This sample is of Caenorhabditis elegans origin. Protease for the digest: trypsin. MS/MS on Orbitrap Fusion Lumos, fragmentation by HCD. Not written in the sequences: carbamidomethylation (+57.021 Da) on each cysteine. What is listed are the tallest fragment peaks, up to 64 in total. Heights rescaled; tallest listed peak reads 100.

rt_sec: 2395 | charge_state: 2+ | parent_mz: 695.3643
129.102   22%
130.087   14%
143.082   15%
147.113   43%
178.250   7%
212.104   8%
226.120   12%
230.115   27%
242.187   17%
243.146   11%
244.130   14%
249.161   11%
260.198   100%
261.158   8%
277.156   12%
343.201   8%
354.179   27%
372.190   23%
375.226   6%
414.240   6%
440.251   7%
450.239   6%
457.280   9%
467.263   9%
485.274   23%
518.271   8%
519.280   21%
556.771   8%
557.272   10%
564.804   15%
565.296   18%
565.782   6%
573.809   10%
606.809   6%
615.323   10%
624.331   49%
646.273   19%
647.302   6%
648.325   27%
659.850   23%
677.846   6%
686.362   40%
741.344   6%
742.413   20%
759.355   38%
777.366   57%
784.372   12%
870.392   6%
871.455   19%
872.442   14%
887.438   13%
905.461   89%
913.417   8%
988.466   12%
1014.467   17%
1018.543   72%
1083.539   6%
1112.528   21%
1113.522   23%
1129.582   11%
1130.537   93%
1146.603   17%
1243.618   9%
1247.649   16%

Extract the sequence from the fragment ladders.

At charge 2+, a precursor m/z of 695.3643 gives a neutral mass of 1388.714 Da.

Here is the y series, read from the C-terminus and starting from water plus a proton (19.018):
y1 147.113: +128.095 = K
y2 260.198: +113.085 = L/I
y3 375.226: +115.028 = D
y5 519.280: +144.054 = a gap that could be G + S
y6 648.325: +129.045 = E
y7 777.366: +129.041 = E
y8 905.461: +128.095 = K
y9 1018.543: +113.082 = L/I
y10 1146.603: +128.060 = Q
y11 1247.649: +101.046 = T
What is left from the last y ion to MH+: 142.07 = maybe A + A

b series, N-terminal end first, starting from the mass of a proton (1.007):
b2 143.082: +142.075 = maybe A + A
b3 244.130: +101.048 = T
b4 372.190: +128.060 = Q
b5 485.274: +113.084 = L/I
b7 742.413: +257.139 = a gap that could be E + K, or R + T
b8 871.455: +129.042 = E
b? 1130.537: +259.082 = a gap that could be C(+57.02) + V, or M + Q
b? 1243.618: +113.081 = L/I
Difference between MH+ less water and the last b ion: 128.09 = K

Reading, N- to C-terminus: [142.075]TQLKEE[144.054]DLK (unresolved stretches are given as masses). L is written for L/I.

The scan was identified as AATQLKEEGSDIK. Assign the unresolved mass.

AA accounts for the 142.075 gap (calc. 142.074).
GS accounts for the 144.054 gap (calc. 144.053).
The peptide's calculated mass is 1388.715 Da.

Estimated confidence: 0.99
Peaks accounted for: y1-18 (129.10) | y1-17 (130.09) | b2 (143.08) | y1 (147.11) | int. TQ-18 (212.10) | b3-18 (226.12) | int. TQ (230.12) | y2-18 (242.19) | b3 (244.13) | y2 (260.20) | int. TQL (343.20) | b4-18 (354.18) | b4 (372.19) | y3 (375.23) | a5 (457.28) | b5-18 (467.26) | b5 (485.27) | y5 (519.28) | b11-18^2 (556.77) | b11-18^2 isotope (557.27) | y10-18^2 (564.80) | y10-17^2 (565.30) | y10^2 (573.81) | y11-18^2 (615.32) | y11^2 (624.33) | y6 (648.33) | y12^2 (659.85) | parent-18^2 (686.36) | b7 (742.41) | y7-18 (759.36) | y7 (777.37) | b8 (871.46) | y8 (905.46) | y9 (1018.54) | b11-18 (1112.53) | b11-18 isotope (1113.52) | y10-17 (1129.58) | b11 (1130.54) | y10 (1146.60) | b12 (1243.62) | y11 (1247.65)